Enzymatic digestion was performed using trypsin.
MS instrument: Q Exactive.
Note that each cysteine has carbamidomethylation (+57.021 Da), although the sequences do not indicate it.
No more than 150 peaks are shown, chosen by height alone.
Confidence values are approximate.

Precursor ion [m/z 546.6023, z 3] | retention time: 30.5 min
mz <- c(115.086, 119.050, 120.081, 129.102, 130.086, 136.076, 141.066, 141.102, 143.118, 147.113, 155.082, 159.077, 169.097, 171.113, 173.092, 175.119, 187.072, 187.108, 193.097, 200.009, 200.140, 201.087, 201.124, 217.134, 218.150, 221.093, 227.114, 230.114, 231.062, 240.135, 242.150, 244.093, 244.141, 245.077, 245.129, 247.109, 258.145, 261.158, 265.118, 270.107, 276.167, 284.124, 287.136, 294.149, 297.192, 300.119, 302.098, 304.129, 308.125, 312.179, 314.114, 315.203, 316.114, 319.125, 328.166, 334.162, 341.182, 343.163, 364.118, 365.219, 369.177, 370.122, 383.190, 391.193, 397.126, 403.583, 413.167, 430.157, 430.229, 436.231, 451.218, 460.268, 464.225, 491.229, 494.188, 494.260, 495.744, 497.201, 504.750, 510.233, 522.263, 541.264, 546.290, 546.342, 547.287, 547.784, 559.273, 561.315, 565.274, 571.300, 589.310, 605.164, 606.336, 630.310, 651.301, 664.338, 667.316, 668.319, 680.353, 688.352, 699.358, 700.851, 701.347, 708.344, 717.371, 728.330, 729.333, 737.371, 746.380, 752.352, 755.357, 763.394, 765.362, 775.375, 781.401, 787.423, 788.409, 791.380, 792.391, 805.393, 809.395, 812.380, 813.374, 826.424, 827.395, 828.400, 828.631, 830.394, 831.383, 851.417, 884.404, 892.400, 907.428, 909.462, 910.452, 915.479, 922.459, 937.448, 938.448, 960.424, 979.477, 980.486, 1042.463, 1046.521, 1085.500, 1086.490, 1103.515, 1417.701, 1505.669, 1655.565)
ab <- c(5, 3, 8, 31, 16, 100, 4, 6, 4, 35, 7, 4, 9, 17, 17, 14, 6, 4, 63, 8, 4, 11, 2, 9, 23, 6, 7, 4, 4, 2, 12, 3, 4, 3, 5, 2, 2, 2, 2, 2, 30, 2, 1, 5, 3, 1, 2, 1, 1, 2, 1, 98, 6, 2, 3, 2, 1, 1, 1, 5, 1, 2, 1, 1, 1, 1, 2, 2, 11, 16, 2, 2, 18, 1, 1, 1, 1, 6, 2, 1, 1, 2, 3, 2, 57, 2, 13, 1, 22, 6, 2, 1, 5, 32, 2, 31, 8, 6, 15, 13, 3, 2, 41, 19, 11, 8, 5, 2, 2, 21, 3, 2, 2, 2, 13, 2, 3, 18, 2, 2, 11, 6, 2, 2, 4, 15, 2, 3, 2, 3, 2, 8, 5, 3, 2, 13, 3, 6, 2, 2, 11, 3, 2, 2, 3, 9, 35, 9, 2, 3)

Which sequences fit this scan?
GYSRPFTQAAEDPAK (0.99)

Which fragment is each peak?
120.08: Imm-F; 129.10: y1-H2O; 130.09: y1-NH3; 136.08: Imm-Y; 141.10: int PA-CO; 147.11: y1; 169.10: int PA; 173.09: int AE-CO; 193.10: a2; 200.14: y2-H2O; 201.09: int AE; 201.12: y2-NH3; 217.13: int PF-CO; 218.15: y2; 221.09: b2; 230.11: int TQ; 244.14: int SR; 245.08: int ED; 245.13: int PF; 284.12: int DPA; 297.19: y3-H2O; 308.13: b3; 315.20: y3; 316.11: int AED; 413.17: int AEDP; 430.23: y4; 464.23: b4; 495.74: b9-H2O 2+; 504.75: b9 2+; 541.26: y5-H2O; 559.27: y5; 630.31: y6; 680.35: a6; 700.85: y13-NH3 2+; 701.35: y7; 708.34: b6; 781.40: a7; 791.38: b7-H2O; 792.39: b7-H2O iso1; 809.40: b7; 812.38: y8-NH3; 909.46: a8; 937.45: b8; 938.45: b8 iso1; 1417.70: y13
Likely co-fragmented peptide: ADDQVEGGFR/2 at m/z 547.25, with 175.12: y1; 187.07: b2; 302.10: b3; 430.16: b4; 436.23: y4; 565.27: y5; 664.34: y6; 907.43: y8